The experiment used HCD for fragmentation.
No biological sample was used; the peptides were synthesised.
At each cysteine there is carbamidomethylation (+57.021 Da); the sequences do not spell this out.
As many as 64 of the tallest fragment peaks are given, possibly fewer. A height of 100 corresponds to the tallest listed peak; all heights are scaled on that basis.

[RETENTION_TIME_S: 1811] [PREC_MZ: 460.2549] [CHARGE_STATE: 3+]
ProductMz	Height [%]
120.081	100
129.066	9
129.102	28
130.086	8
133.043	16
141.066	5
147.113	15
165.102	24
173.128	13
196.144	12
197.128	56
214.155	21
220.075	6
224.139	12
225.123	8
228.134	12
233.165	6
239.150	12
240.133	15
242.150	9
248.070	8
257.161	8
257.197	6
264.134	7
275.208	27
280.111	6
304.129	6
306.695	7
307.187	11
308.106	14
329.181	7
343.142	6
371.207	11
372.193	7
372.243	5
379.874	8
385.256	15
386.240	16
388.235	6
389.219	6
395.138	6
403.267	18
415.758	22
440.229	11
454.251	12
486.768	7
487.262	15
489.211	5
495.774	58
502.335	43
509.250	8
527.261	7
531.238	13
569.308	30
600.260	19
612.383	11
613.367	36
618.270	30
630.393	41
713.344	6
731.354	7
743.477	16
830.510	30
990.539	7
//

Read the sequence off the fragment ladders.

At charge 3+, a precursor m/z of 460.2549 gives a neutral mass of 1377.743 Da.

The y series is read from the C-terminus and starts from water plus a proton (19.018):
y1 147.113: +128.095 = K
y2 275.208: +128.095 = K
y3 403.267: +128.059 = Q
y4 502.335: +99.068 = V
y5 630.393: +128.058 = Q
y6 743.477: +113.084 = L/I
y7 830.510: +87.033 = S
y8 990.539: +160.029 = C(+57.02)
From the last y ion to the intact peptide (MH+): 388.21 = a gap, left open

Reading the b ions from the N-terminus, with a proton (1.007) as the start:
b2 242.150: +241.143 = a gap that fits L/I + Q (order open)
b3 389.219: +147.069 = F

From these steps alone: [gap 241.143]FCSLQVQKK. I and L are not distinguished.

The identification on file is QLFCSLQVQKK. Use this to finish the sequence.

241.143 = QL (calculated 241.143)
Calculated mass 1377.744 Da; observed 1377.743 Da.

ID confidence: very high, 99%
Fragment annotation: 120.081 = imm F; 129.102 = y1-H2O; 130.086 = y1-NH3; 133.043 = imm C(cam); 147.113 = y1; 214.155 = a2; 220.075 = int(CS-CO); 224.139 = b2-H2O; 225.123 = b2-NH3; 228.134 = int(QV); 242.150 = b2; 248.070 = int(CS); 257.161 = int(QK); 257.197 = y2-H2O; 275.208 = y2; 280.111 = int(FC-CO); 307.187 = y5-NH3^2; 308.106 = int(FC); 329.181 = int(SLQ); 371.207 = b3-H2O; 372.193 = b3-NH3; 372.243 = y6^2; 379.874 = y9^3; 385.256 = y3-H2O; 386.240 = y3-NH3; 389.219 = b3; 395.138 = int(FCS); 403.267 = y3; 415.758 = y7^2; 454.251 = precursor-H2O^3; 486.768 = y8-H2O^2; 487.262 = y8-NH3^2; 489.211 = int(CSLQ); 495.774 = y8^2; 502.335 = y4; 531.238 = b4-H2O; 569.308 = y9^2; 613.367 = y5-NH3; 618.270 = b5-H2O; 630.393 = y5; 731.354 = b6-H2O; 743.477 = y6; 830.510 = y7; 990.539 = y8